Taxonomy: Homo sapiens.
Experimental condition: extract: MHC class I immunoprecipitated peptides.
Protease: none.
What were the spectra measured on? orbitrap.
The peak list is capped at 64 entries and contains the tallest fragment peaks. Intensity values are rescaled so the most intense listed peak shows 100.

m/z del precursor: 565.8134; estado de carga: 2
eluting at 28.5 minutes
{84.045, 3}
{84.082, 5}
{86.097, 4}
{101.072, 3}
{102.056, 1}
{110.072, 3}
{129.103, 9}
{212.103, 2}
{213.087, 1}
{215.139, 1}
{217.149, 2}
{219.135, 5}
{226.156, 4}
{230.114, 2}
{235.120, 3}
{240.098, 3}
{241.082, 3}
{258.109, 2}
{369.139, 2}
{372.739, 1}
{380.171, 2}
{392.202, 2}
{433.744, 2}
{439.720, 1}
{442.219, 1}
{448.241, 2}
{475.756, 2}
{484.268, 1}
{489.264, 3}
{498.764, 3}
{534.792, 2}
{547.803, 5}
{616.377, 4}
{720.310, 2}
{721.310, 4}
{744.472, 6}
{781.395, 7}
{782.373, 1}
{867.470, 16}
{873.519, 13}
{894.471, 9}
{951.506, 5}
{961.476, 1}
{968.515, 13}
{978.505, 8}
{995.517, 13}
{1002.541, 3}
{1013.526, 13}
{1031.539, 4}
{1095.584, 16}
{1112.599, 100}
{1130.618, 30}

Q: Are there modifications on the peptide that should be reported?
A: Modifications to report: none.

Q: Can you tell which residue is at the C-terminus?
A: Valine (V).

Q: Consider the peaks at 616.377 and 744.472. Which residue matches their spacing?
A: Gap 128.095: lysine (K), residue mass 128.095.

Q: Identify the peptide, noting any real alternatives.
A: QEEKRQLTV
How sure: 99%

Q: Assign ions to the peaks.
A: {"84.045": "immonium E-H2O", "84.082": "immonium K-NH3", "86.097": "immonium L/I", "101.072": "a1", "102.056": "immonium E", "219.135": "y2", "230.114": "a2", "240.098": "b2-H2O", "241.082": "b2-NH3", "258.109": "b2", "369.139": "b3-H2O", "372.739": "y6++", "448.241": "b7-NH3++", "498.764": "b8-NH3++", "616.377": "y5", "744.472": "y6", "781.395": "b6-H2O", "782.373": "b6-NH3", "873.519": "y7", "894.471": "b7-H2O", "995.517": "b8-H2O", "1002.541": "y8", "1013.526": "b8", "1130.618": "precursor"}

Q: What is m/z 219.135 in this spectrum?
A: At m/z 219.135: y2, corresponding to the last 2 residues (TV), charge 1+.

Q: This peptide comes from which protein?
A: KN motif and ankyrin repeat domain-containing protein 2 (KANK2, Q63ZY3), residues 220 to 228.